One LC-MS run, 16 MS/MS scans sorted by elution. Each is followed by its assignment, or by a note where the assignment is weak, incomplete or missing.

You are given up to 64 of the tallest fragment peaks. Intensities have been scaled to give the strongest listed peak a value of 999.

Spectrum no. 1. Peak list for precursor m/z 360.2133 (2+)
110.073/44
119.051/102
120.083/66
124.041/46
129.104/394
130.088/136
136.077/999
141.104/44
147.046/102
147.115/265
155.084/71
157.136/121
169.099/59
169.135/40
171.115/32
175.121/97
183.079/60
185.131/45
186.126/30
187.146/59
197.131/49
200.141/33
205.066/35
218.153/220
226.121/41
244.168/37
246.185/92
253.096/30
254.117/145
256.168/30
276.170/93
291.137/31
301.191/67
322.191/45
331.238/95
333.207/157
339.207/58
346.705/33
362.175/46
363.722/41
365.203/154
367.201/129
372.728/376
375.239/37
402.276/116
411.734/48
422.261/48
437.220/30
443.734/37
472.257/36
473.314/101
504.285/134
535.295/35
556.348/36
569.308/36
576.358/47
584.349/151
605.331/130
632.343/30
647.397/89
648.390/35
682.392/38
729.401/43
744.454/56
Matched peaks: 147.115: y1+, 218.153: y2+, 331.238: y3+, 402.276: y4+, 473.314: y5+, 556.348: y6+, 129.104: y1-H2O+, 130.088: y1-NH3+, 200.141: y2-H2O+, 226.121: int(T[Dehydrated]AA), 256.168: int(AAL), 339.207: int(T[Dehydrated]AAL), 136.077: imm(Y)
Leading candidate: YT[Dehydrated]AALAK (0.90)

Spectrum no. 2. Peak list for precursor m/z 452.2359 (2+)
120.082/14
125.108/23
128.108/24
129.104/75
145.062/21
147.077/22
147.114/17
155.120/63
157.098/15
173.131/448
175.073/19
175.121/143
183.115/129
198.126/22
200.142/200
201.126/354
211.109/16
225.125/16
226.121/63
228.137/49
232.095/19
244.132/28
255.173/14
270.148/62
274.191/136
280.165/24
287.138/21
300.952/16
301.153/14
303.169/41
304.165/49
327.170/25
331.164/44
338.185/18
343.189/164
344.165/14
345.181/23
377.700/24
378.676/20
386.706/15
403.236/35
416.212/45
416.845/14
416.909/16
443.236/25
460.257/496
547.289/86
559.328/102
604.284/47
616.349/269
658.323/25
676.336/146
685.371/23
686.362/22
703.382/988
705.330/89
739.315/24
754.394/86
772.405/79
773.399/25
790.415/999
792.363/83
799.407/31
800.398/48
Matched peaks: 175.121: y1+, 274.191: y2+, 547.289: y5+, 676.336: y6+, 228.137: b2+, 658.323: y6-H2O+, 211.109: b2-NH3+, 200.142: a2+
Leading candidate: NLEGTDVR (0.40)

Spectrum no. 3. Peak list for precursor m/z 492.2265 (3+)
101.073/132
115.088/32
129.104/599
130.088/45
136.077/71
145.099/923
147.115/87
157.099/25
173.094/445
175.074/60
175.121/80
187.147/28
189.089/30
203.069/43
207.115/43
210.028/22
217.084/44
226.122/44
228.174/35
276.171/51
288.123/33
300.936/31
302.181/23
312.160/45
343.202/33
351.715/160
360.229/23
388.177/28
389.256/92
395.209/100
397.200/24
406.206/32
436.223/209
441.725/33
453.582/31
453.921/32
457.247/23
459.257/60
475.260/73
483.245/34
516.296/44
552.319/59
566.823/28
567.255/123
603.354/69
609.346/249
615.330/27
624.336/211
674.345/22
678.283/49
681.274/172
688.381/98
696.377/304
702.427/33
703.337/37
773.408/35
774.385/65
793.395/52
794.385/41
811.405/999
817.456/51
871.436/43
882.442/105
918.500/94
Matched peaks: -
Leading candidate: none found

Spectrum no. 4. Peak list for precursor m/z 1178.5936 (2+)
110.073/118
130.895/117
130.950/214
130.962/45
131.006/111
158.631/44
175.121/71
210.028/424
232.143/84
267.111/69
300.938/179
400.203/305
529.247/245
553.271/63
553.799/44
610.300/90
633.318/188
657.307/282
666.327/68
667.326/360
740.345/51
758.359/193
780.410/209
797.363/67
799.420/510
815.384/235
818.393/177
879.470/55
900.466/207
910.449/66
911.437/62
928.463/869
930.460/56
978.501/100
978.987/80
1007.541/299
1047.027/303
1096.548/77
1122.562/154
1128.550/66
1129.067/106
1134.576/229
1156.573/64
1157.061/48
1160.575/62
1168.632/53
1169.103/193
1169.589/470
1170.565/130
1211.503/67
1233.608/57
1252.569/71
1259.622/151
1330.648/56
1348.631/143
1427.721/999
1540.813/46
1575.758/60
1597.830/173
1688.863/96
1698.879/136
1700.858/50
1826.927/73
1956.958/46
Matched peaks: 175.121: y1+, 232.143: y2+, 553.271: y5+, 610.300: y6+, 667.326: y7+, 780.410: y8+, 879.470: y9+, 1007.541: y10+, 1122.562: y11+, 1259.622: y12+, 1330.648: y13+, 1427.721: y14+, 1540.813: y15+, 1597.830: y16+, 799.420: y16++, 1698.879: y17+, 1826.927: y18+, 978.501: y19++, 1047.027: y20++, 1128.550: y21++, 400.203: b3+, 529.247: b4+, 657.307: b5+, 758.359: b6+, 815.384: b7+, 928.463: b8+, 1096.548: b10+, 1233.608: b11+, 1348.631: b12+, 1575.758: b14+, 1688.863: b15+, 930.460: b18++, 740.345: b6-H2O+, 797.363: b7-H2O+, 910.449: b8-H2O+, 911.437: b8-NH3+, 900.466: a8+, 1169.103: precursor-H2O++, 1169.589: precursor-NH3++, 267.111: int(HE), 110.073: imm(H)
Leading candidate: VYHEQTGLPAHDQVIGGGTYGR picked at isotope +1 (0.99)

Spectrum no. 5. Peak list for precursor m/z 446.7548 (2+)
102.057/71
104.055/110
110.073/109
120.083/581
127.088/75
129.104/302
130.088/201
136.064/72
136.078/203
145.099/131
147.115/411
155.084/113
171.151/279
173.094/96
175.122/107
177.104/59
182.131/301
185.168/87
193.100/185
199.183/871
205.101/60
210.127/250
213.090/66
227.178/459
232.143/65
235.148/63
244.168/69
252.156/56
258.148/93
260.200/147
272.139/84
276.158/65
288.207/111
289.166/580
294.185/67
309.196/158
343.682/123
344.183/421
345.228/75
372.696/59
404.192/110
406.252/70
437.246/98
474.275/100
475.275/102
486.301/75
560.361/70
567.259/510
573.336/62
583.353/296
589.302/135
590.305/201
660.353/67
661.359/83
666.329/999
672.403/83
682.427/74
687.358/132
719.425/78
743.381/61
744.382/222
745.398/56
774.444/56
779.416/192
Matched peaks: 175.122: y1+, 289.166: y2+, 404.192: y3+, 567.259: y4+, 666.329: y5+, 779.416: y6+, 227.178: b2+, 272.139: y2-NH3+, 199.183: a2+, 136.078: imm(Y)
Leading candidate: LLVYN[Deamidated]NR (0.99)

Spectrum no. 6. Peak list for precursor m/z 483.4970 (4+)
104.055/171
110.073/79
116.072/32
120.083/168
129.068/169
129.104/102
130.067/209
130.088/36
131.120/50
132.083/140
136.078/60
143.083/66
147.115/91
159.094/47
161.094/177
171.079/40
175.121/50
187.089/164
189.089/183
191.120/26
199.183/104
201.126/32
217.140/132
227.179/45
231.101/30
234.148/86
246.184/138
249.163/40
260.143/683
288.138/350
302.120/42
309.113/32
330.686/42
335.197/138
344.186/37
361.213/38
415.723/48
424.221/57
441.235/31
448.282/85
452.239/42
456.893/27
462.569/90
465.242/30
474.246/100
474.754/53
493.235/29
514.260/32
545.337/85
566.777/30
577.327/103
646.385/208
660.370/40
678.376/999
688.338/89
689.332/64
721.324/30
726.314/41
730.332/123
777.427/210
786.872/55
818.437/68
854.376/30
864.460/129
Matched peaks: 175.121: y1+, 730.332: y13++, 786.872: y14++, 227.179: b2+, 721.324: y13-H2O++, 199.183: a2+, 104.055: imm(M), 110.073: imm(H)
Leading candidate: LLMLSDDDHSNSPTTKR picked at isotope +1 (0.60)

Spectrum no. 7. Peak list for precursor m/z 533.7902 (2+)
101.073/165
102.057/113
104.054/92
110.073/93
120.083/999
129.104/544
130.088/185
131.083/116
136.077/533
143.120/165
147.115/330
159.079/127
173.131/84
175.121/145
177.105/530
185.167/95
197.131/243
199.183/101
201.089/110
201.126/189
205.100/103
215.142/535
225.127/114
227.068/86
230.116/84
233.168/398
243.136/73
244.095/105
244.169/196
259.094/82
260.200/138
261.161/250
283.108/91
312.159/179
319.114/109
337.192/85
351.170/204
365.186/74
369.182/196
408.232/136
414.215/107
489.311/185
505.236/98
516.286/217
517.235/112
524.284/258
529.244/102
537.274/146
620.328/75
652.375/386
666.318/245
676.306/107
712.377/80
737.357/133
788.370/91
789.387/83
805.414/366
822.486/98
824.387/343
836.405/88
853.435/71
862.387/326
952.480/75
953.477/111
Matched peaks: 147.115: y1+, 260.200: y2+, 489.311: y4+, 652.375: y5+, 822.486: y7+, 244.095: b2+, 129.104: y1-H2O+, 130.088: y1-NH3+, 227.068: b2-NH3+, 283.108: b3-H2O+, 788.370: b7-H2O+, 101.073: a1+, 524.284: precursor-H2O++, 136.077: imm(Y)
Leading candidate: QDGIYTQLK picked at isotope +1 (0.99)

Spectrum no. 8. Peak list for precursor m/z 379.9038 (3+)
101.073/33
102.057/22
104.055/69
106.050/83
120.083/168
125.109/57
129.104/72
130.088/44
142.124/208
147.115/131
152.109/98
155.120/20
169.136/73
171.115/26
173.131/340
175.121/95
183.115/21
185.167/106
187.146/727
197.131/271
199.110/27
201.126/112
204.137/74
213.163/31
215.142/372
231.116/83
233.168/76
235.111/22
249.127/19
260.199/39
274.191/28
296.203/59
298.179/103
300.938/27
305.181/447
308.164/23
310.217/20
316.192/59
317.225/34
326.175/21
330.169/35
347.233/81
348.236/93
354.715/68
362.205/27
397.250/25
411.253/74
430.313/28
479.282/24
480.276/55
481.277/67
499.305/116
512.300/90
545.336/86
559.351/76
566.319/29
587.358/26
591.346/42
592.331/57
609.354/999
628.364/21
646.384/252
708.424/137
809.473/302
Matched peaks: 175.121: y1+, 274.191: y2+, 411.253: y3+, 512.300: y4+, 609.354: y5+, 305.181: y5++, 708.424: y6+, 354.715: y6++, 809.473: y7+, 215.142: b2+, 591.346: y5-H2O+, 592.331: y5-NH3+, 197.131: b2-H2O+, 310.217: b3-H2O+, 187.146: a2+, 171.115: int(PT-CO), 173.131: int(TV-CO), 183.115: int(TV-H2O), 199.110: int(PT), 201.126: int(TV), 298.179: int(TVP), 316.192: int(TIT)
Leading candidate: LTITVPTHVR picked at isotope +1 (0.99)

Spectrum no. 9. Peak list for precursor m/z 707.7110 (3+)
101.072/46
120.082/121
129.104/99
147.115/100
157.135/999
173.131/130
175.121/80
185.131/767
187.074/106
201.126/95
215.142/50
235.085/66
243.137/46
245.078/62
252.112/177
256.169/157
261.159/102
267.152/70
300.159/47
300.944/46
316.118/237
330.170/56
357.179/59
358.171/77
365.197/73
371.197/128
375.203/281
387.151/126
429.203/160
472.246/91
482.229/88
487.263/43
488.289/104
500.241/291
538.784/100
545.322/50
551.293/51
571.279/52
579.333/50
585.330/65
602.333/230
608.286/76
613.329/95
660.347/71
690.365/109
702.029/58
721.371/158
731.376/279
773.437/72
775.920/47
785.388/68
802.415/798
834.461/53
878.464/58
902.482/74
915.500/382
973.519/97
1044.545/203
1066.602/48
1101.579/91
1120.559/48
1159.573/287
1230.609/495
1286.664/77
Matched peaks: 175.121: y1+, 545.322: y4+, 660.347: y5+, 773.437: y6+, 902.482: y7+, 973.519: y8+, 487.263: y8++, 1101.579: y10+, 551.293: y10++, 1286.664: y12+, 878.464: y16++, 252.112: b2+, 365.197: b3+, 608.286: b5+, 721.371: b6+, 834.461: b7+, 538.784: b10++, 235.085: b2-NH3+, 101.072: imm(Q)
Leading candidate: NHIENIIGQGAAELDQNKR picked at isotope +1 (0.99)

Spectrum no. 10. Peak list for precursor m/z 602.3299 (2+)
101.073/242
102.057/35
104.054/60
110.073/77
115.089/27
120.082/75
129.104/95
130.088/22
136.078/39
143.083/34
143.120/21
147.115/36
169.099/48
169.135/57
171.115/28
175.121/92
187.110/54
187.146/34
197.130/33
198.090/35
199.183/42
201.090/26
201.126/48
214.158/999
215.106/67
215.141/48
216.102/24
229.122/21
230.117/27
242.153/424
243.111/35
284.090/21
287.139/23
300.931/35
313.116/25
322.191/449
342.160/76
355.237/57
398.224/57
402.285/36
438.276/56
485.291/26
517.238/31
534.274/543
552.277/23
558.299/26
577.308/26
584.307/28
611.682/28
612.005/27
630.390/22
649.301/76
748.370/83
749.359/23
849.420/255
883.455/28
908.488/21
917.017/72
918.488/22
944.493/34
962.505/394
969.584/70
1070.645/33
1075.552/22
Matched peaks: 175.121: y1+, 322.191: y2+, 534.274: y4+, 649.301: y5+, 748.370: y6+, 849.420: y7+, 962.505: y8+, 242.153: b2+, 355.237: b3+, 944.493: y8-H2O+, 438.276: b4-H2O+, 101.073: a1+, 214.158: a2+, 187.110: int(VD-CO), 187.146: int(LT-CO), 197.130: int(LT-H2O), 201.126: int(TV), 215.106: int(VD), 215.141: int(LT), 120.082: imm(F)
Leading candidate: [Carbamidomethyl]-ALLTVDPDFR (0.70)

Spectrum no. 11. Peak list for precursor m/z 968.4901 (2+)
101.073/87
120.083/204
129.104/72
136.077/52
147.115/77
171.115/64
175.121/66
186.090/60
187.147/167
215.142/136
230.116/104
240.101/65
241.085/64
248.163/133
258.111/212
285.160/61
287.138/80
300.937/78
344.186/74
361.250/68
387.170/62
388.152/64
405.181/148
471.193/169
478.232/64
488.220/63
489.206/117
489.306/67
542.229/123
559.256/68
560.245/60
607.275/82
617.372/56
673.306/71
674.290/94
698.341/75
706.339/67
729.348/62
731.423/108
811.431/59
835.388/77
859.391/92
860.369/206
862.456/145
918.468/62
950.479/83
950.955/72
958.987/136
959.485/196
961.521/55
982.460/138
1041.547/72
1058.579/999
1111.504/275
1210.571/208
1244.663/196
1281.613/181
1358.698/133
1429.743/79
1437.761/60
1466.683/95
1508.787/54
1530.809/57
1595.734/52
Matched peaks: 147.115: y1+, 248.163: y2+, 361.250: y3+, 489.306: y4+, 617.372: y5+, 862.456: y7+, 961.521: y8+, 1058.579: y9+, 1244.663: y10+, 1358.698: y11+, 1429.743: y12+, 1530.809: y13+, 258.111: b2+, 405.181: b3+, 129.104: y1-H2O+, 1041.547: y9-NH3+, 240.101: b2-H2O+, 241.085: b2-NH3+, 387.170: b3-H2O+, 388.152: b3-NH3+, 488.220: b4-H2O+, 489.206: b4-NH3+, 559.256: b5-H2O+, 560.245: b5-NH3+, 673.306: b6-H2O+, 674.290: b6-NH3+, 859.391: b7-H2O+, 860.369: b7-NH3+, 101.073: a1+, 230.116: a2+, 958.987: precursor-H2O++, 959.485: precursor-NH3++, 186.090: int(AN), 187.147: int(IT-CO), 215.142: int(IT), 287.138: int(TAN), 698.341: int(PVMNQQ), 120.083: imm(F)
Leading candidate: QEFTANWPVMNQQITK picked at isotope +1 (0.99)

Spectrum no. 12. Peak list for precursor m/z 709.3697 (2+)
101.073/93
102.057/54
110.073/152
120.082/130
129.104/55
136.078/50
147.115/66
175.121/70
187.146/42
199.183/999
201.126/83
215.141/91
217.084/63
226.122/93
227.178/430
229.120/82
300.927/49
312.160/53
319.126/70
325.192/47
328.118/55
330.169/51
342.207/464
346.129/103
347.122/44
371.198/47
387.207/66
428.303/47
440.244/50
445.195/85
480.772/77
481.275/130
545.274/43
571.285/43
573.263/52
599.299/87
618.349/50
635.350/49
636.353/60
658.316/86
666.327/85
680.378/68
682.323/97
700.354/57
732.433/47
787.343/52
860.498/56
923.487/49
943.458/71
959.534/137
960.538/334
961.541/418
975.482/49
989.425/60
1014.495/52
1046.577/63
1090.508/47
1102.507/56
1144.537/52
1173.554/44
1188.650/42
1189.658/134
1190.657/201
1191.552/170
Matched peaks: 599.299: y5+, 700.354: y6+, 975.482: y8+, 1090.508: y9+, 1191.552: y10+, 227.178: b2+, 387.207: y3-H2O+, 1173.554: y10-H2O+, 199.183: a2+, 312.160: int(LTD-H2O), 330.169: int(LTD), 101.073: imm(Q), 110.073: imm(H), 120.082: imm(F)
Leading candidate: ILTDFQTHGW[Oxidation]LA (0.35)

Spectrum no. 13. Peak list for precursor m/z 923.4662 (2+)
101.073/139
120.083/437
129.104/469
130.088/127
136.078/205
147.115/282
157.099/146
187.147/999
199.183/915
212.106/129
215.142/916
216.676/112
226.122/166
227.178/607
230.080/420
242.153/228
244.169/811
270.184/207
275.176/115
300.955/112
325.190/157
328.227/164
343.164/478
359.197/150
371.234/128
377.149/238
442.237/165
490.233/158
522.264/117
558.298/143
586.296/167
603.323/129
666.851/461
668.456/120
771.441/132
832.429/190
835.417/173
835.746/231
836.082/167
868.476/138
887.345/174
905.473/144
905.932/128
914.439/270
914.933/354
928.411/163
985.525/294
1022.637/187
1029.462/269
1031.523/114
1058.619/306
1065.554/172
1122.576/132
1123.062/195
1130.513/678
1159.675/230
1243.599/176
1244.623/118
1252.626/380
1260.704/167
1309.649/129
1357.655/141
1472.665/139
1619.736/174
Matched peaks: 147.115: y1+, 244.169: y2+, 359.197: y3+, 522.264: y4+, 928.411: y7+, 1029.462: y8+, 1130.513: y9+, 1243.599: y10+, 1357.655: y11+, 1472.665: y12+, 1619.736: y13+, 227.178: b2+, 603.323: b5+, 129.104: y1-H2O+, 130.088: y1-NH3+, 586.296: b5-NH3+, 199.183: a2+, 343.164: int(DNL), 377.149: int(FDN), 490.233: int(IFDN), 101.073: imm(Q), 120.083: imm(F), 136.078: imm(Y)
Leading candidate: LIFDNLTTS[Formyl]YQYDPK (0.85)

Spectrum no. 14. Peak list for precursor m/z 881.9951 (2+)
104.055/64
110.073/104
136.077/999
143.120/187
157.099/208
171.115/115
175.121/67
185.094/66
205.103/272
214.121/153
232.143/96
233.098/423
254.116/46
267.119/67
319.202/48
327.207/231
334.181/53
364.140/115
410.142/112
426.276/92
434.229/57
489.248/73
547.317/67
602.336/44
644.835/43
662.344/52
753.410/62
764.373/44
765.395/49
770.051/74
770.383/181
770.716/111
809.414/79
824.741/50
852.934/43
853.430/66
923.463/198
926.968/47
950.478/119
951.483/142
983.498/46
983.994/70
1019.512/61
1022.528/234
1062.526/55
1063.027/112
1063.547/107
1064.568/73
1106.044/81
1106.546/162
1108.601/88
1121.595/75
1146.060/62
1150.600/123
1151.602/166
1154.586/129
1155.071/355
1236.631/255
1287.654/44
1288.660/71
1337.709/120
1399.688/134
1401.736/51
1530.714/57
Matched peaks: 175.121: y1+, 753.410: y7+, 1108.601: y11+, 1337.709: y14+, 214.121: b2+, 327.207: b3+, 426.276: b4+, 110.073: imm(H)
Leading candidate: [Carbamyl]-VALVTGAGQGIGEAIAHR (0.40)

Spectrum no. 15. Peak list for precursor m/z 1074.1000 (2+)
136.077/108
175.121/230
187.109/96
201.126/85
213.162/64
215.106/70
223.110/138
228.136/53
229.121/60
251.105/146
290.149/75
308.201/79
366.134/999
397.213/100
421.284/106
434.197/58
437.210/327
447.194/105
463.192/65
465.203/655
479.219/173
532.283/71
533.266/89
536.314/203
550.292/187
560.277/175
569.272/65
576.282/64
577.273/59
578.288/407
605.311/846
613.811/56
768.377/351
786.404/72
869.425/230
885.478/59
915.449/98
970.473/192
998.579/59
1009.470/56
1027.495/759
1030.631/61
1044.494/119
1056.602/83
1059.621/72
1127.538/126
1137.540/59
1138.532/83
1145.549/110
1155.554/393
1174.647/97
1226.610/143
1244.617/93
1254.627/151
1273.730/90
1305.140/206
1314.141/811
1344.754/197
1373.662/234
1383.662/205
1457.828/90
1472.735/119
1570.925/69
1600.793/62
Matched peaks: 1059.621: y10+, 1174.647: y11+, 1344.754: y13+, 1457.828: y14+, 1570.925: y15+, 577.273: b5+, 136.077: imm(Y)
Leading candidate: AYNN[Deamidated]ILIAVDGSEVSNLLIK (0.25); AYN[Deamidated]NILIAVDGSEVSNLLIK (0.20); AYNNILIAVDGSEVSNLLIK picked at isotope +1 (0.15)

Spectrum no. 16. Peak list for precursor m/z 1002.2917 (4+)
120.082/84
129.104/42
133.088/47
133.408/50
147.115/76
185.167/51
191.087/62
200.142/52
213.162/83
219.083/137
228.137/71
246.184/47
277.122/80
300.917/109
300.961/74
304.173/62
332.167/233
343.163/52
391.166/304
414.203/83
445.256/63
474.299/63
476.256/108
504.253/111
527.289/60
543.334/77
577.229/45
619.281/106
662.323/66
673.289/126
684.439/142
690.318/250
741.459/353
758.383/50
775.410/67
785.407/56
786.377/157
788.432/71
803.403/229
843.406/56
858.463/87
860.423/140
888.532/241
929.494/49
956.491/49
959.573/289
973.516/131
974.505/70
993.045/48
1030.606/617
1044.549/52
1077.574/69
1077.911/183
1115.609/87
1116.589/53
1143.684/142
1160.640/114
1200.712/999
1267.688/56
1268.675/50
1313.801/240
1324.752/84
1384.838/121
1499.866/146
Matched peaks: 147.115: y1+, 788.432: y7+, 1160.640: y22++, 1267.688: y24++, 1077.574: y30+++, 219.083: b2+, 332.167: b3+, 445.256: b4+, 129.104: y1-H2O+, 974.505: y18-NH3++, 1116.589: y21-NH3++, 191.087: a2+, 304.173: a3+, 1077.911: y30+++ 13C
Leading candidate: M[Oxidation]ALITDLPEDEILTIAVQGDHIELDKGGLVPSTGWIK picked at isotope +2 (0.60)

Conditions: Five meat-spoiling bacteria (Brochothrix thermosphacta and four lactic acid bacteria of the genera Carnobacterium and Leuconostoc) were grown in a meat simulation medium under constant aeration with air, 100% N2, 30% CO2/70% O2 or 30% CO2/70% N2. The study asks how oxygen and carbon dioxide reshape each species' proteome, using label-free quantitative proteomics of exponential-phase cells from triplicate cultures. The sample: material: bacterial cells; medium: meat simulation medium; time: exponential growth phase. Digestion was done with trypsin. Measured on Q Exactive HF-X (HCD).